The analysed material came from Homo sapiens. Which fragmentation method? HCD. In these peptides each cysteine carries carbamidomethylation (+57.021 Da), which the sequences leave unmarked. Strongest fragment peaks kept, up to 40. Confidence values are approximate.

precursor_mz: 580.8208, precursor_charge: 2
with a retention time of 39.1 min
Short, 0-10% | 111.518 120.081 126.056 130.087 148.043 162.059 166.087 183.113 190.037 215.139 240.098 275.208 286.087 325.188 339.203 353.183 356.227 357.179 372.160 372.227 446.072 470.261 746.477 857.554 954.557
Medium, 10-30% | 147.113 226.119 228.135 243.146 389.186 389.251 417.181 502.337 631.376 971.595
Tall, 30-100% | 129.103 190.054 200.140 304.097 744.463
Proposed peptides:
#1 (+42.01)-M(+15.99)NILEINKK [very strong, 99%]
PTMs: acetylation on the N-terminus and oxidation on M1 | Calculated mass: 1159.6271 Da | Error: -0.0 ppm | Share of listed intensity explained: 84% | Bond coverage: 8 of 8 | Precursor neutral mass: 1159.627 Da | Stretches of unproven order: none
Annotation:
- 147.11: y1+
- 275.21: y2+
- 389.25: y3+
- 502.34: y4+
- 631.38: y5+
- 744.46: y6+
- 857.55: y7+
- 971.60: y8+
- 190.05: b1+
- 304.10: b2+
- 417.18: b3+
- 129.10: y1-H2O+
- 130.09: y1-NH3+
- 372.23: y3-NH3+
- 954.56: y8-NH3+
- 240.10: b2-CH4SO+
- 286.09: b2-H2O+
- 353.18: b3-CH4SO+
- 162.06: a1+
- 389.19: a3+
- 200.14: int NI-CO
- 228.14: int NI
- 243.15: int NK
- 357.18: int EIN
- 470.26: int NILE